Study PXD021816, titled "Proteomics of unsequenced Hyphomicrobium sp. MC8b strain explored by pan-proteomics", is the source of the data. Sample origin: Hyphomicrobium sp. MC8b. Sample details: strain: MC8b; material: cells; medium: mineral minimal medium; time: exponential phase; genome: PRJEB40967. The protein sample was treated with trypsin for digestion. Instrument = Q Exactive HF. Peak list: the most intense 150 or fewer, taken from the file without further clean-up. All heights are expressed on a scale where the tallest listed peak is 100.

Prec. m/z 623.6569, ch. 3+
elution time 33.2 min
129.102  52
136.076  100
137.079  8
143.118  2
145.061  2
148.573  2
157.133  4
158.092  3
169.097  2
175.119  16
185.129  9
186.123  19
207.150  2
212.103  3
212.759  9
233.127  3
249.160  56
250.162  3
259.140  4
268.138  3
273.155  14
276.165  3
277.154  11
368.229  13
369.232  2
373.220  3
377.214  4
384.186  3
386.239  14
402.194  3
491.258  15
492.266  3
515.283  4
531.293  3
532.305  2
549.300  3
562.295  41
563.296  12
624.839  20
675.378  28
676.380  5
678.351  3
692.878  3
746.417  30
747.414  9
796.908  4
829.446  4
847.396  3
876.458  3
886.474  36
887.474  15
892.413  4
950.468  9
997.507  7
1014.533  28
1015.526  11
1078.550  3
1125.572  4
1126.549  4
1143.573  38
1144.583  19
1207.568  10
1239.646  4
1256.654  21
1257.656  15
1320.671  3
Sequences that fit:
1. IYSGKLEQGM(ox)ALANTTR [0.99]
Mods: oxidation on M10
Formula: C79H133N23O27S
Monoisotopic mass: 1867.9462 Da
Precursor mass error: +1.4 ppm
Intensity explained: 77%
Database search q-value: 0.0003
Protein: Elongation factor G (fusA, A0A1I7NCV8)
Matched peaks: 175.119 (y1); 276.165 (y2); 377.214 (y3); 491.258 (y4); 562.295 (y5); 675.378 (y6); 746.417 (y7); 950.468 (y9); 1207.568 (y11); 1320.671 (y12); 796.908 (y15++); 277.154 (b2); 549.300 (b5); 158.092 (y1-NH3); 886.474 (y9-CH4SO); 1014.533 (y10-CH4SO); 1143.573 (y11-CH4SO); 1256.654 (y12-CH4SO); 531.293 (b5-H2O); 249.160 (a2); 145.061 (int(SG)); 157.133 (int(AL-CO)); 185.129 (int(AL)); 186.123 (int(GK)); 273.155 (int(SGK)); 386.239 (int(SGKL)); 136.076 (Y immonium); 137.079 (Y immonium isotope); 250.162 (a2 isotope); 492.266 (y4 isotope); 563.296 (y5 isotope); 676.380 (y6 isotope); 747.414 (y7 isotope); 887.474 (y9-CH4SO isotope); 1144.583 (y11-CH4SO isotope); 1257.656 (y12-CH4SO isotope)